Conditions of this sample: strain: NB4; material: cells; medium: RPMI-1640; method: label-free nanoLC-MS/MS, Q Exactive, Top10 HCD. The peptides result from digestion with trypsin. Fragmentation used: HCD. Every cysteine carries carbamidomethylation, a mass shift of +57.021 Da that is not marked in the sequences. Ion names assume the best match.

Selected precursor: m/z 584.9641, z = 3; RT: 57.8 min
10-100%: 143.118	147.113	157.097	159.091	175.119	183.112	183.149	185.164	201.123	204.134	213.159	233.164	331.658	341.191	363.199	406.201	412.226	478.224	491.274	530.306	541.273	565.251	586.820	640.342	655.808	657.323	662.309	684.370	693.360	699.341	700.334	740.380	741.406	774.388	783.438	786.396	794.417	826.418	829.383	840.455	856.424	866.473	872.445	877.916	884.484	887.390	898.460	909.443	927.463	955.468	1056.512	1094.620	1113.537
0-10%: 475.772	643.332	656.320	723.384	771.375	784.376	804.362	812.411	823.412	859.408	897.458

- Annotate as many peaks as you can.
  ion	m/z
y1	147.11
b1	157.10
imm W	159.09
y2	204.13
y3	341.19
y4	412.23
y5	541.27
y6	640.34
y13-H2O++	662.31
b6	684.37
b7-H2O	723.38
b7	741.41
y7	826.42
b8	856.42
y8	897.46
b9-H2O	909.44
b9	927.46
b10	1113.54

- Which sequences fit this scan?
  [Carbamyl]-IVRASNGDAWVEAHGK
Posterior probability: 0.99
Other possibilities: none

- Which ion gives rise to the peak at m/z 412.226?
  For m/z 412.226, the assignment is y4: the last 4 residues (AHGK), charge 1+.

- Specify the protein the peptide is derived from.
  Stress-70 protein, mitochondrial (HSPA9, P38646), residues 144 to 159.

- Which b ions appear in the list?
  b1, b6, b7, b8, b9 and b10.